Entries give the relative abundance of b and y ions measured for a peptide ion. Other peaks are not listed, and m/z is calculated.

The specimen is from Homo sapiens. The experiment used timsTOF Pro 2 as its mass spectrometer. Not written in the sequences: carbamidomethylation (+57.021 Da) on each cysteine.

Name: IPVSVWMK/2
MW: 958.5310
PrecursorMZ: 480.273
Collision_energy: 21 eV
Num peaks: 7
211.144 28 b2+
310.213 44 b3+
397.245 10 b4+
563.301 17 y4+
650.333 100 y5+
682.392 21 b6+
846.454 17 y7+

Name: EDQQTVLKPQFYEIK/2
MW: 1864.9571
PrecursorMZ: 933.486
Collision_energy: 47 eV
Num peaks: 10
373.135 96 b3+
389.239 87 y3+
602.242 92 b5+
701.310 78 b6+
814.394 60 b7+
924.483 100 y7+
1039.542 96 b9+
1052.578 91 y8+
1165.662 53 y9+
1314.669 50 b11+

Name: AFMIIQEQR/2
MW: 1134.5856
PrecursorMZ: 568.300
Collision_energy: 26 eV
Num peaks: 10
219.113 47 b2+
350.153 62 b3+
432.220 48 y3+
463.237 62 b4+
560.279 62 y4+
576.321 45 b5+
673.363 100 y5+
786.447 52 y6+
833.423 21 b7+
917.487 20 y7+

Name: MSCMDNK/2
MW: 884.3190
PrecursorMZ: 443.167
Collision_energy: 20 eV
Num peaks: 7
219.080 93 b2+
376.183 97 y3+
379.110 100 b3+
507.223 85 y4+
625.178 58 b5+
667.254 82 y5+
754.286 63 y6+

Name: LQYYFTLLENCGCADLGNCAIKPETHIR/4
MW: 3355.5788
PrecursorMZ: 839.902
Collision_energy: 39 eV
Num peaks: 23
405.213 61 b3+
440.754 58 y7++
526.310 83 y4+
655.352 33 y5+
698.362 72 y12++
715.345 83 b5+
752.405 51 y6+
754.904 24 y13++
812.417 56 y14++
816.393 38 b6+
847.936 34 y15++
880.500 100 y7+
927.951 66 y16++
929.477 52 b7+
956.462 61 y17++
993.584 63 y8+
1036.477 48 y18++
1042.561 57 b8+
1064.621 60 y9+
1093.499 51 y19++
1171.603 73 b9+
1224.652 32 y10+
1321.628 37 y23++

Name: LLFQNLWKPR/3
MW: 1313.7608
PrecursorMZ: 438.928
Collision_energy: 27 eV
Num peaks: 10
272.172 41 y2+
350.219 45 y5++
400.267 40 y3+
471.269 44 y7++
544.804 57 y8++
586.346 100 y4+
699.430 25 y5+
813.473 47 y6+
941.532 36 y7+
1088.600 11 y8+

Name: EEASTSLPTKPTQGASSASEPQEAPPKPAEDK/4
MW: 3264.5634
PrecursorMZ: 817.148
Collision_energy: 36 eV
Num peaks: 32
259.092 60 b2+
330.130 33 b3+
417.162 59 b4+
441.240 65 y8++
462.219 41 y4+
518.209 30 b5+
559.272 48 y5+
571.290 57 b11++
605.309 60 y11++
621.814 46 b12++
653.836 100 y12++
718.325 36 b7+
718.357 60 y13++
749.873 57 b15++
761.873 44 y14++
784.420 56 y7+
793.389 23 b16++
797.391 52 y15++
840.907 35 y16++
881.473 61 y8+
884.423 72 y17++
916.426 28 b9+
919.942 54 y18++
948.453 70 y19++
952.510 44 y9+
980.461 33 b20++
1012.482 47 y20++
1081.552 49 y10+
1111.532 83 y22++
1209.611 21 y11+
1274.630 41 y25++
1306.664 20 y12+

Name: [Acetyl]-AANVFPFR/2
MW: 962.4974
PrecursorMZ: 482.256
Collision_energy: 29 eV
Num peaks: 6
299.135 37 b3+
419.240 50 y3+
566.309 100 y4+
665.377 65 y5+
779.420 43 y6+
850.457 60 y7+

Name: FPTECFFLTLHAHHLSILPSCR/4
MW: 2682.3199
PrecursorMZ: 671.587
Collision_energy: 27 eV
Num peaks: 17
245.128 97 b2+
519.234 22 y4+
541.792 84 y9++
645.840 87 y11++
714.370 68 y12++
745.403 51 y6+
770.912 12 y13++
782.318 41 b6+
821.436 79 y14++
832.435 48 y7+
869.912 34 b14++
877.978 63 y15++
929.386 32 b7+
1026.512 100 b17++
1082.578 32 y9+
1083.054 76 b18++
1143.518 18 b9+

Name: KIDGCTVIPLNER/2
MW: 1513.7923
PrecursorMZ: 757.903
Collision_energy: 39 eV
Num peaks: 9
357.213 78 b3+
418.204 45 y3+
531.289 100 y4+
574.265 51 b5+
628.341 43 y5+
741.425 42 y6+
774.381 43 b7+
1101.572 33 y9+
1158.594 36 y10+

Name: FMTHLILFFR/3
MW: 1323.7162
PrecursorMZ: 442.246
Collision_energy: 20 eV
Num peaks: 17
259.115 3 b4++
322.187 19 y2+
372.199 24 b6++
380.164 23 b3+
428.741 34 b7++
469.256 30 y3+
473.287 32 y7++
517.223 21 b4+
523.811 100 y8++
582.340 50 y4+
589.331 81 y9++
630.307 26 b5+
695.424 41 y5+
743.391 22 b6+
808.508 14 y6+
856.475 16 b7+
945.567 28 y7+

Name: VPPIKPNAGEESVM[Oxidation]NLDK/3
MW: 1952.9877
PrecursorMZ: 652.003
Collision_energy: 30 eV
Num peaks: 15
409.250 71 b8++
476.226 61 y8++
502.282 91 b10++
566.803 43 b11++
632.413 42 b6+
636.302 35 y5+
735.371 23 y6+
746.456 47 b7+
774.372 100 y14++
822.403 50 y7+
830.914 75 y15++
879.441 85 y16++
951.445 65 y8+
1137.509 36 y10+
1419.642 25 y13+